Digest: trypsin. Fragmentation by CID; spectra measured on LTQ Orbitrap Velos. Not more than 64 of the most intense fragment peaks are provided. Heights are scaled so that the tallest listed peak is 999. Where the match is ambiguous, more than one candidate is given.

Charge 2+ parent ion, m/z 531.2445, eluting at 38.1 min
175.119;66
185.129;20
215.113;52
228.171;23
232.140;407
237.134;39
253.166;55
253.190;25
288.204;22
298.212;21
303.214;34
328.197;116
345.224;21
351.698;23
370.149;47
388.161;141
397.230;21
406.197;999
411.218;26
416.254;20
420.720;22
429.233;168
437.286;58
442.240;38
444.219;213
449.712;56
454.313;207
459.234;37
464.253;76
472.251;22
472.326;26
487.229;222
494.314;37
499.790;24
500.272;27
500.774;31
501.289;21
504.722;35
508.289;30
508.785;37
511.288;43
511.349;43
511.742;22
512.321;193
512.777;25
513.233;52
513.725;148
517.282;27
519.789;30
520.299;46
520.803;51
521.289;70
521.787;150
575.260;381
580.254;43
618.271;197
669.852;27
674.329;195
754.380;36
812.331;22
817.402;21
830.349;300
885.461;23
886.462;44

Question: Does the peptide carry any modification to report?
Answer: Nope.

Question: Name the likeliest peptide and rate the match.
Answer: YSHVMPDGR, 0.99

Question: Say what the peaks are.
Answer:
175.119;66 y1
185.129;20 n/a
215.113;52 y2-NH3
228.171;23 n/a
232.140;407 y2
237.134;39 int HV
253.166;55 n/a
253.190;25 n/a
288.204;22 n/a
298.212;21 n/a
303.214;34 n/a
328.197;116 n/a
345.224;21 n/a
351.698;23 n/a
370.149;47 b3-H2O
388.161;141 b3
397.230;21 n/a
406.197;999 y7++
411.218;26 n/a
416.254;20 n/a
420.720;22 n/a
429.233;168 n/a
437.286;58 n/a
442.240;38 n/a
444.219;213 y4
449.712;56 y8++
454.313;207 n/a
459.234;37 a4
464.253;76 n/a
472.251;22 n/a
472.326;26 n/a
487.229;222 b4
494.314;37 n/a
499.790;24 n/a
500.272;27 n/a
500.774;31 n/a
501.289;21 n/a
504.722;35 n/a
508.289;30 n/a
508.785;37 n/a
511.288;43 n/a
511.349;43 n/a
511.742;22 n/a
512.321;193 n/a
512.777;25 n/a
513.233;52 n/a
513.725;148 n/a
517.282;27 n/a
519.789;30 n/a
520.299;46 n/a
520.803;51 n/a
521.289;70 n/a
521.787;150 n/a
575.260;381 y5
580.254;43 n/a
618.271;197 b5
669.852;27 n/a
674.329;195 y6
754.380;36 n/a
812.331;22 b7-H2O
817.402;21 n/a
830.349;300 b7
885.461;23 n/a
886.462;44 n/a

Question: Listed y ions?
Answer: y1, y2, y4, y5, y6, y7 and y8.

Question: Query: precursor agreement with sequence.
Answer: The mass error is -1.5 ppm, as the calculated m/z is 531.2453.

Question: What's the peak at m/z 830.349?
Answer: The peak at m/z 830.349 comes from b7, that is, the first 7 residues (YSHVMPD), charge 1+.